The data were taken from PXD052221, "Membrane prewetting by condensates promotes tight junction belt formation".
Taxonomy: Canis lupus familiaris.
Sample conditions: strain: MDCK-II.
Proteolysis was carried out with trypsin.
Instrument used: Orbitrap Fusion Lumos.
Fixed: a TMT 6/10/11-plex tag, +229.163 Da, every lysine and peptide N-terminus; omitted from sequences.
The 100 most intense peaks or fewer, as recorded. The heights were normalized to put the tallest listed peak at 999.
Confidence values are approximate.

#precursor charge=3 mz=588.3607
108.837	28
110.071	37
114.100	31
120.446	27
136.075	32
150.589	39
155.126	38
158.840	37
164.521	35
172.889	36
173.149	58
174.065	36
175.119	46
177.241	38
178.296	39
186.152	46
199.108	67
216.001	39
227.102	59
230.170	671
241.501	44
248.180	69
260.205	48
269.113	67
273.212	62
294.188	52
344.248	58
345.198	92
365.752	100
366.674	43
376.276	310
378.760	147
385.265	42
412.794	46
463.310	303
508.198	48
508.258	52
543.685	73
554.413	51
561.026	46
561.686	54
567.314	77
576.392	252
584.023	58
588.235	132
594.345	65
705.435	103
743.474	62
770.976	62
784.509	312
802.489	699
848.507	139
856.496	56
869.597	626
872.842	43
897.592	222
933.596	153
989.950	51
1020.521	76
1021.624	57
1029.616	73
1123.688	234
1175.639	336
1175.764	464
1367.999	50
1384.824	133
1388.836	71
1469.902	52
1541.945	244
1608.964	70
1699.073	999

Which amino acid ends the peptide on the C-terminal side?
K (lysine).

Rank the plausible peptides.
M(+15.99)KNLPEISK - 0.99

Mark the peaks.
802.489,y5
230.170,tag ion
784.509,b3-CH4SO
376.276,y1
463.310,y2
576.392,y3
1123.688,b6-CH4SO
897.592,b4-CH4SO
848.507,b3
705.435,y4
1029.616,y7
594.345,b6++

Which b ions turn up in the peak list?
b3 and b6.